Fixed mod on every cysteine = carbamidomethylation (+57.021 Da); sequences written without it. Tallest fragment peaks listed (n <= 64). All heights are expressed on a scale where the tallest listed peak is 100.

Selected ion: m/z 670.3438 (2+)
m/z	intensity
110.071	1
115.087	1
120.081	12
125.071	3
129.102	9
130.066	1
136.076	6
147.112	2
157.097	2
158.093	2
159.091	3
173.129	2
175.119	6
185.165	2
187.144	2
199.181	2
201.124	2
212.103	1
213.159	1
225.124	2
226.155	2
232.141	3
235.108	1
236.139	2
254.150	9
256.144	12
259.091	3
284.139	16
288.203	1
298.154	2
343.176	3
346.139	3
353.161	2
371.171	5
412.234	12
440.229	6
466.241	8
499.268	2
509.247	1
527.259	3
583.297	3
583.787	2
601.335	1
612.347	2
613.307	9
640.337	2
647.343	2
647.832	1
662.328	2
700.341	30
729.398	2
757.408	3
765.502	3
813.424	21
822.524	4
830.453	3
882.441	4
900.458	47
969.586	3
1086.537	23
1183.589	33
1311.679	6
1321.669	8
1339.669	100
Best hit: K[Formyl]PWSLSFSFGR 50%; else [Formyl]-KPWSLSFSFGR 40%
The fragments leave the site open.
Observed mass: 1338.673 Da
Fragment matches (first sequence): 175.12 y(1) | 232.14 y(2) | 466.24 y(4) | 613.31 y(5) | 700.34 y(6) | 813.42 y(7) | 900.46 y(8) | 1086.54 y(9) | 1183.59 y(10) | 254.15 b(2) | 440.23 b(3) | 527.26 b(4) | 158.09 y(1)-NH3 | 298.15 y(5)-H2O 2+ | 882.44 y(8)-H2O | 583.79 y(10)-NH3 2+ | 236.14 b(2)-H2O | 509.25 b(4)-H2O | 129.10 a(1) | 226.16 a(2) | 412.23 a(3) | 499.27 a(4) | 173.13 int(SL-CO) | 201.12 int(SL) | 235.11 int(SF) | 256.14 int(PW-CO) | 284.14 int(PW) | 353.16 int(PWS-H2O) | 371.17 int(PWS) | 120.08 imm. F | 159.09 imm. W

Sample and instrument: Source species: Arabidopsis thaliana. The sample: strain: Col-0; material: root; treatment: biotin 150 µM, 1 h; extract: streptavidin pull-down of biotinylated proteins. The digesting enzyme was trypsin. Spectra from Q Exactive HF. Processing: isotope clusters collapsed and converted to charge 1; other peaks left as measured.